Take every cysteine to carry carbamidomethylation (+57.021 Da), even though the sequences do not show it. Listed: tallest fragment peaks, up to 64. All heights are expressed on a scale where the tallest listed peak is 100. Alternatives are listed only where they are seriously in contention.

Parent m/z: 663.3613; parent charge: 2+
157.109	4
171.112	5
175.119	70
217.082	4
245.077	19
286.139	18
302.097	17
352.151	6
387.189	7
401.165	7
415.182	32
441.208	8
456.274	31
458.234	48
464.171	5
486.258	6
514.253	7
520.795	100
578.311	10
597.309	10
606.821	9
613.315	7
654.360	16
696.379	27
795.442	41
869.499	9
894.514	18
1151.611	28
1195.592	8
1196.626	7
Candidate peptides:
1. LGDEVVVRPGER	confident, 99%
Elemental formula: C56H96N18O19
Calculated monoisotopic mass: 1324.7099 Da
Mass error: -1.4 ppm
Share of listed intensity explained: 95%
Cleavages seen: 8 of 11
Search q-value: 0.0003
From protein: P-type Cu(2+) transporter (PA3920, Q9HX93)
Residues: 310-321
Organism: Pseudomonas aeruginosa
Precursor neutral mass: 1324.708 Da
Assigned peaks: [(157.109, "y1-H2O"), (171.112, "b2"), (175.119, "y1"), (217.082, "DE-CO internal"), (245.077, "DE internal"), (286.139, "b3"), (302.097, "GDE internal"), (387.189, "a4"), (401.165, "GDEV internal"), (415.182, "b4"), (441.208, "y4-NH3"), (456.274, "y8^2"), (458.234, "y4"), (486.258, "a5"), (514.253, "b5"), (520.795, "y9^2"), (578.311, "y10^2"), (597.309, "y5-NH3"), (606.821, "y11^2"), (613.315, "b6"), (654.360, "parent-H2O^2"), (696.379, "y6-NH3"), (795.442, "y7-NH3"), (894.514, "y8-NH3"), (1151.611, "b11"), (1195.592, "y11-NH3")]

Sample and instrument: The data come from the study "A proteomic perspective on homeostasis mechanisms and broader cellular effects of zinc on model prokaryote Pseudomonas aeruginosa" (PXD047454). The biological material was derived from Pseudomonas aeruginosa PAO1. The sample: material: cells; medium: M9 minimal medium; time: 16 h (mid-log phase). Protein digestion was performed with trypsin. Instrument | Q Exactive.